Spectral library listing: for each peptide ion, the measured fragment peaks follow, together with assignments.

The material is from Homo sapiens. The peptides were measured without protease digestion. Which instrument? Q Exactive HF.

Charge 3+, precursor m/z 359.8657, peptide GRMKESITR
83.70|9
84.05|19 [imm. E-H2O]
84.08|39 [imm. K-NH3]
85.07|4
86.10|28 [imm. L/I]
102.06|24 [imm. E]
104.05|6 [imm. M]
110.07|9
112.09|4 [imm. R-NH3]
115.09|6
116.07|5
120.08|8
129.10|68
130.05|5
130.09|9
130.77|5
130.78|10
130.80|5
136.08|12
147.11|5
159.11|7
165.06|4
171.11|5
172.10|66
173.13|17
175.11|4
175.12|28 [y1]
182.08|8
189.12|9
195.09|7
195.11|6
197.10|22 [b2-NH3]
208.77|4
214.13|37 [b2]
232.14|4
244.17|13
259.14|22 [y2-NH3]
272.17|5
276.17|67 [y2]
283.65|6
315.18|4
316.20|6
317.18|17 [a3]
341.22|26
342.20|7
343.19|16
345.17|28 [b3]
362.20|31
389.25|29 [y3]
425.26|11
439.16|5
458.27|13 [y4-H2O]
473.27|43 [b4]
476.28|100 [y4]
574.32|25 [a5]
584.30|33 [b5-H2O]
587.32|18 [y5-H2O]
602.31|49 [b5]
605.33|28 [y5]
615.31|7
756.42|15
774.43|31
907.49|11
1059.58|34
Confidence: 99%

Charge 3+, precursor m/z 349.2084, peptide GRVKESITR
83.68|12
84.05|16 [imm. E-H2O]
84.08|35 [imm. K-NH3]
85.07|4
86.10|27 [imm. L/I]
88.08|3
93.15|3
100.05|3
102.06|23 [imm. E]
129.10|55
130.74|8
130.75|16
130.76|27
130.77|25
158.09|4 [y1-NH3]
169.13|39
173.13|5
175.12|28 [y1]
195.11|6
197.10|21 [b2-NH3]
197.13|5
210.69|6
214.13|46 [b2]
218.13|3
225.60|4
230.14|5
256.00|7
259.14|14 [y2-NH3]
263.16|5
264.98|4
272.18|6
274.01|4
277.17|12
284.01|85
285.20|21 [a3]
306.99|29
307.98|5
311.52|4
313.20|15 [b3]
323.12|5
330.22|29
331.19|7
343.20|6 [precursor-H2O^3+]
343.54|12 [precursor-NH3^3+]
352.44|4
389.25|33 [y3]
392.26|4
441.29|25 [b4]
476.28|80 [y4]
479.27|5
502.31|69
523.06|6
526.98|4
551.33|100
570.34|33 [b5]
587.31|6 [y5-H2O]
601.38|38
605.33|35 [y5]
699.40|81
742.46|30
912.78|6
1035.47|7
1045.61|71 [precursor]
1085.79|7
Confidence: 99%

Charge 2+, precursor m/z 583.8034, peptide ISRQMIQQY
83.59|2
83.67|4
83.67|21
84.05|28 [imm. Q-NH3]
84.08|9
86.10|51 [imm. L/I]
87.05|4
97.20|2
101.07|28 [imm. Q]
102.06|3
103.40|3
110.07|4
114.94|2
115.09|4
120.08|4
122.97|3
125.13|3
126.06|3
129.07|3
129.10|9
130.70|3
130.71|3
130.73|10
130.74|25
130.75|6
136.08|26 [imm. Y]
140.92|3
143.12|4
151.69|3
154.98|2
157.56|3
165.06|3
182.08|28 [y1]
210.28|4
210.31|4
230.17|3
240.10|14
242.15|5 [internal IQ]
247.11|14
257.13|6 [internal QQ]
270.67|6
280.36|3
292.13|35 [y2-H2O]
293.11|35 [y2-NH3]
294.67|5
310.14|6 [y2]
351.21|12
374.24|3
403.16|5
404.15|12
420.19|12 [y3-H2O]
421.17|6 [y3-NH3]
429.24|4 [b7^2+]
452.10|4
485.28|5 [b4]
562.28|4
616.32|50 [b5]
701.41|43 [a6]
729.41|100 [b6]
820.10|4
829.47|17 [a7]
857.47|100 [b7]
957.53|6 [a8]
985.53|8 [b8]
Confidence: 99%

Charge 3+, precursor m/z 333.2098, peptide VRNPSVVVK
70.07|86 [imm. P]
72.08|100 [imm. V]
83.68|4
83.68|19
84.08|26 [imm. K-NH3]
86.10|11
93.15|4
105.16|4
110.07|10
116.07|4
120.08|5
129.10|33 [y1-H2O]
130.09|17 [y1-NH3]
130.74|9
130.75|7
130.75|20
130.76|11
130.77|4
136.08|4
147.11|51 [y1]
157.10|4
169.09|5
171.15|21 [internal VV-CO]
187.11|10 [internal SV]
199.14|15 [internal VV]
208.97|6
216.48|4
220.14|11
225.04|5
228.17|3 [y2-H2O]
239.15|12 [b2-NH3]
245.02|3
246.18|44 [y2]
254.01|6
256.18|11 [b2]
263.66|12
268.65|14 [b5-H2O^2+]
270.83|6
271.12|3
272.06|3
290.98|6
299.15|7
315.14|5
327.21|4 [precursor-H2O^3+]
342.23|7 [a3]
345.25|17 [y3]
369.48|3
370.22|90 [b3]
382.01|4
409.23|4
444.32|24 [y4]
491.27|8
508.30|26
519.27|7
523.00|5
526.31|6 [a5]
531.35|5 [y5]
536.29|20 [b5-H2O]
537.28|4 [b5-NH3]
554.31|19 [b5]
581.43|4
653.37|4 [b6]
665.35|25
909.15|5
Confidence: 99%

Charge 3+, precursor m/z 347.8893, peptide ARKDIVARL
83.68|17
83.97|5
84.14|4
85.89|4
86.10|67 [imm. L/I]
93.16|4
114.07|4
129.10|9
130.75|15
130.76|36
130.77|22
137.62|4
148.55|4
158.69|4
167.06|4
169.09|25
200.14|6
201.12|8
209.11|10
211.12|11 [b2-NH3]
227.13|9 [b4-H2O^2+]
228.15|5 [b2]
236.14|50 [b4^2+]
246.16|22
258.91|5
263.16|9
284.01|20
328.22|23
345.22|31
356.24|10 [b3]
359.24|89 [y3]
411.38|6
449.03|7
458.31|100 [y4]
471.27|85 [b4]
517.53|6
517.58|7
523.06|13
540.13|7
556.36|100 [a5]
571.39|7 [y5]
584.35|8 [b5]
916.11|9
963.11|8
1077.01|9
Confidence: 99%